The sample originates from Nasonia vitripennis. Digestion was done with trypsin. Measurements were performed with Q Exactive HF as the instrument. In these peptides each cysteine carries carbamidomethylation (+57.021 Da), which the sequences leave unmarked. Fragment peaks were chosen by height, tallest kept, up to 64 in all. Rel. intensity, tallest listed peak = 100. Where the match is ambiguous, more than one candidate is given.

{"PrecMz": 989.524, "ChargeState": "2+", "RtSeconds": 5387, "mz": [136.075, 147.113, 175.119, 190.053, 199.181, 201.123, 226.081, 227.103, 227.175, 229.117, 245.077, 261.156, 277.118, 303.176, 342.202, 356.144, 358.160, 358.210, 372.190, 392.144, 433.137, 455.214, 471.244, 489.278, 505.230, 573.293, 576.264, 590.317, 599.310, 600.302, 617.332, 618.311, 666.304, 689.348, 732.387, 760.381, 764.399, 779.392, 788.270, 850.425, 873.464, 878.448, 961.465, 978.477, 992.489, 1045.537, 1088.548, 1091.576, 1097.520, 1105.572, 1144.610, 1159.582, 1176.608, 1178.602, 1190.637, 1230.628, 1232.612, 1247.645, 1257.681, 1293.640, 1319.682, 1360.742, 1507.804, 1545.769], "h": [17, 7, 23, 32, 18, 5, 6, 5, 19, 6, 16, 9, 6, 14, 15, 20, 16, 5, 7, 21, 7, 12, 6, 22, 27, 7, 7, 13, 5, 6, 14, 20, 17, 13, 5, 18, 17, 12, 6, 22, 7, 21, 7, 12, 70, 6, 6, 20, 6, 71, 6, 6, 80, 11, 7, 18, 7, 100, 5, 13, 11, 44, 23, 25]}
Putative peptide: LLDEFLAALNNFQSVQR (99%)
Formula: C89H140N24O27; Matched intensity: 66%; Bond coverage: 14 of 16; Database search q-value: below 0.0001; Source protein: t-SNARE coiled-coil homology domain-containing protein (100122560, A0A7M7HD58); Protein positions: 106-122; Protein's organism: Nasonia vitripennis; Observed mass: 1977.033 Da; Order taken from the database: S14-V15
Identified fragments: 175.119 y1; 199.181 a2; 201.123 LD-CO internal; 227.175 b2; 229.117 LD internal; 245.077 DE internal; 277.118 EF internal; 303.176 y2; 342.202 b3; 358.160 LDE internal; 392.144 DEF internal; 471.244 b4; 489.278 y4; 505.230 LDEF internal; 590.317 a5; 600.302 b5-H2O; 617.332 y5; 618.311 b5; 764.399 y6; 873.464 b8; 878.448 y7; 992.489 y8; 1088.548 y9-NH3; 1105.572 y9; 1159.582 y10-NH3; 1176.608 y10; 1230.628 y11-NH3; 1247.645 y11; 1360.742 y12; 1507.804 y13